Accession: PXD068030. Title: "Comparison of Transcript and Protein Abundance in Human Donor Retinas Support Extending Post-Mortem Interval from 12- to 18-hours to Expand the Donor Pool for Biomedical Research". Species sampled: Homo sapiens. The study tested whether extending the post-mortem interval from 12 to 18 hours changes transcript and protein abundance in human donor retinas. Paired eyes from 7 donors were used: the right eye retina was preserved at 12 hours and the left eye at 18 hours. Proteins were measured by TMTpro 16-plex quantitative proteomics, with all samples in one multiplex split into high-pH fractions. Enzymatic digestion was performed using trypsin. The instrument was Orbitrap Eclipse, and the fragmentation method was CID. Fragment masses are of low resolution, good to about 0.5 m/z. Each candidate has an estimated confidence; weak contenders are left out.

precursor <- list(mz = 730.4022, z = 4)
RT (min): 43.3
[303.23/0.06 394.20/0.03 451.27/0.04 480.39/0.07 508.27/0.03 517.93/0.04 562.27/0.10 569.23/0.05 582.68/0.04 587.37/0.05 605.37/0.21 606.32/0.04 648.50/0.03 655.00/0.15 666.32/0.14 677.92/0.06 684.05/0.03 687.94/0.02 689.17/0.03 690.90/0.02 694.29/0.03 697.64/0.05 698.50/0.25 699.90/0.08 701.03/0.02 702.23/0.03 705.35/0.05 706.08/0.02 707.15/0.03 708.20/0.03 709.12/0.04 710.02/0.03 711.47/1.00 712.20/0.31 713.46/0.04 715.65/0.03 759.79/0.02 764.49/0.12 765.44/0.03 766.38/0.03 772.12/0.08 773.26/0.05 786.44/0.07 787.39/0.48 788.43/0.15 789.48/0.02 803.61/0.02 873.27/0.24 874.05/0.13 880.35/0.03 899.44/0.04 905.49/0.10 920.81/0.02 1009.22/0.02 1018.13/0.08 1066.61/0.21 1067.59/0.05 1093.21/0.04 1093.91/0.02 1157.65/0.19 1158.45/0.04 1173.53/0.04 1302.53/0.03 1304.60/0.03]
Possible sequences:
1. (tmtpro)-EQPQPPC(cam)TAK(tmtpro)PDQVEPGK(tmtpro) - confident, 99%
Elemental formula: C109[13C]21H211N27[15N]6O39S
Monoisotopic mass: 2917.5789 Da
Mass error: +0.3 ppm
Bonds covered: 9 of 17
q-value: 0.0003
Protein match: Protein piccolo (PCLO, Q9Y6V0)
Position in protein: 1319-1336
Taxon: Homo sapiens
Precursor neutral mass: 2917.580 Da
Marked peaks: 711.47 (y14^3+), 787.39 (b4), 873.27 (b10^2+), 605.37 (y3), 1066.61 (y14^2+), 1157.65 (b15^2+), 788.43 (b4 isotope), 562.27 (b2), 1018.13 (y13^2+), 1173.53 (y8), 451.27 (y1), 606.32 (y3 isotope), 1093.21 (b14^2+), 508.27 (y2), 803.61 (y9^2+)